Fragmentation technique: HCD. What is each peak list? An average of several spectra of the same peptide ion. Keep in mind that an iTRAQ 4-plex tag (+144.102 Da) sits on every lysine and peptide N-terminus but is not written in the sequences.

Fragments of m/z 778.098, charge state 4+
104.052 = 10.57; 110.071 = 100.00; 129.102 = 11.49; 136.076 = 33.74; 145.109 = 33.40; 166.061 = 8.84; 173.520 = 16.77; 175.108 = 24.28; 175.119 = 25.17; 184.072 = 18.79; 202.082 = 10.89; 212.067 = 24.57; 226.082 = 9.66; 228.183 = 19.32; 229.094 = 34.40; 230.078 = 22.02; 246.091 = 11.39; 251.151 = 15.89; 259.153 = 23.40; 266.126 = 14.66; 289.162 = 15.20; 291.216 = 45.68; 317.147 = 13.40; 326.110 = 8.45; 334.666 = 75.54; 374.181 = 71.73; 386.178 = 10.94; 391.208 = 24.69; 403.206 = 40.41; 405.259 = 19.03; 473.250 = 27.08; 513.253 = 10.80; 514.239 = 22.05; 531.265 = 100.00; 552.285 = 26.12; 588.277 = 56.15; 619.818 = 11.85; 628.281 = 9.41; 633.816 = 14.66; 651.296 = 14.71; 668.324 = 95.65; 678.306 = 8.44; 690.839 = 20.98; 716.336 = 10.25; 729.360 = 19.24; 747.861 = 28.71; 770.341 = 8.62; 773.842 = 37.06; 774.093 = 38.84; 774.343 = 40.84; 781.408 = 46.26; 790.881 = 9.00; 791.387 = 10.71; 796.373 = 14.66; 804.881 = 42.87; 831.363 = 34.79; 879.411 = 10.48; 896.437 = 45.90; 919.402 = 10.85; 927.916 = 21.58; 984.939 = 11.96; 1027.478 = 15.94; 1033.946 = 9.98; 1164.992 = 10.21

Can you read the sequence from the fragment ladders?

The precursor has m/z 778.098 and charge 4+, which gives a neutral mass of 3108.363 Da.

y ladder from the C-terminus, baseline water + proton = 19.018:
y1 175.119: +156.101 = R
y2 289.162: +114.043 = N
y3 403.206: +114.044 = N
y4 531.265: +128.059 = Q
y5 668.324: +137.059 = H
y6 781.408: +113.084 = L/I
y7 896.437: +115.029 = D
y8 1027.478: +131.041 = M
From the final y ion to the whole peptide (MH+): 2081.89 = a stretch of undetermined residues

b ladder as read from the N-terminus, with a proton (1.007) as the base:
b1 259.153: +258.146 = N with the terminal +144.10
b2 374.181: +115.028 = D
b3 473.250: +99.069 = V
b4 588.277: +115.027 = D
b5 716.336: +128.059 = Q
b6 831.363: +115.027 = D

Joining the ladders at b 831.363 and y 1027.478: 1251.54 = a stretch of undetermined residues

Combined: NDVDQD[1251.54]MDLHQNNR. These steps give only the mass of each gap. L = Leu or Ile.

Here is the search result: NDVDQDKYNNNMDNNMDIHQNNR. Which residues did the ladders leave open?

1251.54: K(+144.10)YNNNMDNN, 1251.542 by calculation
Its calculated mass is 3108.362 Da, and the precursor gives 3108.363.

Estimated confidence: almost certain
Fragment assignments: y1 175.119, y2 289.162, y3 403.206, y4 531.265, y5 668.324, y5++ 334.666, y6 781.408, y6++ 391.208, y7 896.437, y8 1027.478, y8++ 514.239, y10++ 628.281, b1 259.153, b2 374.181, b3 473.250, b4 588.277, b5 716.336, b6 831.363, b7++ 552.285, b8++ 633.816, b9++ 690.839, b10++ 747.861, b11++ 804.881, b13++ 927.916, b14++ 984.939, b17++ 1164.992, y3-NH3 386.178, y4-H2O 513.253, y5-NH3 651.296, y7-NH3 879.411, b11-NH3++ 796.373, b13-NH3++ 919.402, parent-NH3++++ 773.842, internal DN-CO 202.082, internal NN 229.094, internal DN 230.078, internal NM 246.091, internal IH 251.151, internal HQ 266.126, immonium M 104.052, immonium H 110.071, immonium Y 136.076, cleaved tag 145.109, parent-NH3++++ iso1 774.093, parent-NH3++++ iso2 774.343